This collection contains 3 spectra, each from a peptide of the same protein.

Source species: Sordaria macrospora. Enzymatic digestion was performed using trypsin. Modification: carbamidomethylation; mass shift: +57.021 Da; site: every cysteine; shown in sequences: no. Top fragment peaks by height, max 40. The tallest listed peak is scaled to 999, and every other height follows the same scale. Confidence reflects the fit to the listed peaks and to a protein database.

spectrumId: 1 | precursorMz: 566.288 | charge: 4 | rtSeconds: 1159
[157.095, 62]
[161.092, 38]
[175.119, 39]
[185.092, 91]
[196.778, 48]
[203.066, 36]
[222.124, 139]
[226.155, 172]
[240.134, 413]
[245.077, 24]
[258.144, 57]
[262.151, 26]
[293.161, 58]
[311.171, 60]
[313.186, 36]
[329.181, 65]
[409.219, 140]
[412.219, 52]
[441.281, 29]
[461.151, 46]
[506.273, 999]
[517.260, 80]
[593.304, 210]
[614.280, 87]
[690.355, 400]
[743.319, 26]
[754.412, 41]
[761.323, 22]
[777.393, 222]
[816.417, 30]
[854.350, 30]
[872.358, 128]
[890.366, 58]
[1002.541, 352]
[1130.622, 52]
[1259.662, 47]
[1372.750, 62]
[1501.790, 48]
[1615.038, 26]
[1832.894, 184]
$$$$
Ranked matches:
1. EKATSDEEIEKPKSPSPFSR	0.99
Peak labels:
  175.119 y1
  185.092 internal SP
  203.066 internal SD
  226.155 internal KP
  240.134 b2-H2O
  245.077 internal DE
  258.144 b2
  262.151 y2
  311.171 b3-H2O
  313.186 internal PKS
  329.181 b3
  409.219 y3
  412.219 b4-H2O
  441.281 internal KPKS
  461.151 internal SDEE
  506.273 y4
  517.260 b5
  593.304 y5
  614.280 b6-H2O
  690.355 y6
  743.319 b7-H2O
  761.323 b7
  777.393 y7
  872.358 b8-H2O
  890.366 b8
  1002.541 y9
  1130.622 y10
  1259.662 y11
  1372.750 y12
  1501.790 y13
  1832.894 y16

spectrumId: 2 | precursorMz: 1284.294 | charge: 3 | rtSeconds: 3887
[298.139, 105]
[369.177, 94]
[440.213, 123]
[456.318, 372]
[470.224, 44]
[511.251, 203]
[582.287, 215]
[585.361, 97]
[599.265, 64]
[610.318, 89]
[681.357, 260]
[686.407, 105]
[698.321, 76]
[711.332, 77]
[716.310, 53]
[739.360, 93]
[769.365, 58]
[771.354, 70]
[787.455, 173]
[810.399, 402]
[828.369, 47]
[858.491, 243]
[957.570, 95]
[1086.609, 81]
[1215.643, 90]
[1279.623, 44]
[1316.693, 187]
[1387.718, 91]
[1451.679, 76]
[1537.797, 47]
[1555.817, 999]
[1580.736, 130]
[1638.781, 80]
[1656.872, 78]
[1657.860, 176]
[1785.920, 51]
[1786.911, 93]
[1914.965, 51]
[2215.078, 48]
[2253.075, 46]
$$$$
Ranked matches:
1. APEAAAAVEPATEATAEGPTTEETPAATEEVATTEPIVK	0.99
Peak labels:
  298.139 b3
  369.177 b4
  440.213 b5
  456.318 y4
  470.224 internal PATEA
  511.251 b6
  582.287 b7
  585.361 y5
  599.265 internal PAATEE
  681.357 b8
  686.407 y6
  787.455 y7
  810.399 b9
  858.491 y8
  957.570 y9
  1086.609 y10
  1215.643 y11
  1279.623 b14
  1316.693 y12
  1387.718 y13
  1537.797 y15-H2O
  1555.817 y15
  1580.736 b17
  1656.872 y16
  1785.920 y17
  1786.911 y17 isotope
  1914.965 y18

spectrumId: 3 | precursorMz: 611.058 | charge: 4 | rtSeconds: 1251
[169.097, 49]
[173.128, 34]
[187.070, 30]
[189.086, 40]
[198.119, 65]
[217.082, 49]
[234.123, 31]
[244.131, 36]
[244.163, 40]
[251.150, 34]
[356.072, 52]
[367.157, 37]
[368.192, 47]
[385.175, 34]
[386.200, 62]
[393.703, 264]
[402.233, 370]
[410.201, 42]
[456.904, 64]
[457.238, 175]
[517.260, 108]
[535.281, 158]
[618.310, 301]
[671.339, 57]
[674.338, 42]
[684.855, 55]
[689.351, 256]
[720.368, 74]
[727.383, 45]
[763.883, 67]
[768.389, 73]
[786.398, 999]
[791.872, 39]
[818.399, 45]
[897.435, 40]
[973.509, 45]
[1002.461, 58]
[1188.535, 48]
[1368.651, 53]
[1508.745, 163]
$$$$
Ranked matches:
1. ADKAAPHGAIHLADASEPATDGPTK	0.99
Peak labels:
  169.097 internal AP
  187.070 b2
  189.086 internal SE-CO
  217.082 internal SE
  251.150 internal IH
  368.192 b4-H2O
  386.200 b4
  393.703 y8^2+
  402.233 y4
  456.904 b14^3+
  457.238 b5
  517.260 y5
  535.281 b11^2+
  618.310 y6
  671.339 y7-H2O
  674.338 b7-NH3
  684.855 b14^2+
  689.351 y7
  720.368 b15^2+
  763.883 b16^2+
  768.389 y8-H2O
  786.398 y8
  897.435 y9-H2O
  1002.461 y10
  1188.535 y12
  1508.745 b16-H2O

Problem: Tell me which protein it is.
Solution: PH domain-containing protein (SMACR_00211, A0A8S9A1B3).

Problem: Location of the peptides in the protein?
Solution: ADKAAPHGAIHLADASEPATDGPTK (149-173), APEAAAAVEPATEATAEGPTTEETPAATEEVATTEPIVK (238-276), EKATSDEEIEKPKSPSPFSR (435-454).

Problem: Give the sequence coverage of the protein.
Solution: Covered: 84 of 541 residues = 16%.